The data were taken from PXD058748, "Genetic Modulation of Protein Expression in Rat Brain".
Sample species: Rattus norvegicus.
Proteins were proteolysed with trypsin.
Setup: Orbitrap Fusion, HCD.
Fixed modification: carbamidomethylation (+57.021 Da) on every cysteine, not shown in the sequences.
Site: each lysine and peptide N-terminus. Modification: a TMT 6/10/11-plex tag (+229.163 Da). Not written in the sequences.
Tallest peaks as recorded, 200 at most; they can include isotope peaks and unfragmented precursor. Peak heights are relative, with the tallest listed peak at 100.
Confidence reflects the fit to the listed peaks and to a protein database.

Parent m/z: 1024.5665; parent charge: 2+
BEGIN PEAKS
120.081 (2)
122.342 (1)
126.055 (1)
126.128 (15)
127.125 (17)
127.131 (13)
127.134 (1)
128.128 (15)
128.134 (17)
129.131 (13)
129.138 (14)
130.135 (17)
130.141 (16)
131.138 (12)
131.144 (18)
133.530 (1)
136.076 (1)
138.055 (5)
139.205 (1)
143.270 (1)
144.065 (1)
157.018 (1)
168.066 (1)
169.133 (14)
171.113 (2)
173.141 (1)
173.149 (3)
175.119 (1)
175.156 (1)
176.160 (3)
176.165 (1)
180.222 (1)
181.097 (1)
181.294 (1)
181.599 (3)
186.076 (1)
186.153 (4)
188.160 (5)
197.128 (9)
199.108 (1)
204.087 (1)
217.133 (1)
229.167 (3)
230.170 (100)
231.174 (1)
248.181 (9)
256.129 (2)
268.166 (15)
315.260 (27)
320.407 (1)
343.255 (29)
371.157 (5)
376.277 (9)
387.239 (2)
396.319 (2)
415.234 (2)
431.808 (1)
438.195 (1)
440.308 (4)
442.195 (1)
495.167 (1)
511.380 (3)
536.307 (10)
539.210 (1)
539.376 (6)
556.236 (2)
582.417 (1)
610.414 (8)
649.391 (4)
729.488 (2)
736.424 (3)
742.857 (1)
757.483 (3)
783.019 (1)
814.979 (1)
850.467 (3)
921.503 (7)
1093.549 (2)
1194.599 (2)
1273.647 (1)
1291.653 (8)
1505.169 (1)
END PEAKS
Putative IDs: {"IPVAFPTGDANSLCK": "secure"}
Formula: C86[13C]8H152N20[15N]2O26S; Precursor error: +0.3 ppm; Bonds covered: 13 of 14; Taxon: Rattus norvegicus
Assigned peaks:
m/z 120.08: imm F
m/z 126.13: reporter ion
m/z 127.13: reporter ion
m/z 127.13: reporter ion
m/z 127.13: reporter ion
m/z 128.13: reporter ion
m/z 128.13: reporter ion
m/z 129.13: reporter ion
m/z 129.14: reporter ion
m/z 130.14: reporter ion
m/z 130.14: reporter ion
m/z 131.14: reporter ion
m/z 131.14: reporter ion
m/z 230.17: whole tag
m/z 231.17: whole tag M+1
m/z 256.13: internal-PTG
m/z 268.17: internal-PVA
m/z 315.26: a1
m/z 343.26: b1
m/z 371.16: internal-PTGD
m/z 376.28: y1
m/z 415.23: internal-PVAF
m/z 440.31: b2
m/z 442.20: internal-PTGDA
m/z 511.38: a3
m/z 536.31: y2
m/z 539.38: b3
m/z 556.24: internal-PTGDAN
m/z 582.42: a4
m/z 610.41: b4
m/z 649.39: y3
m/z 729.49: a5
m/z 736.42: y4
m/z 757.48: b5
m/z 850.47: y5
m/z 921.50: y6
m/z 1093.55: y8
m/z 1194.60: y9
m/z 1273.65: y10-H2O
m/z 1291.65: y10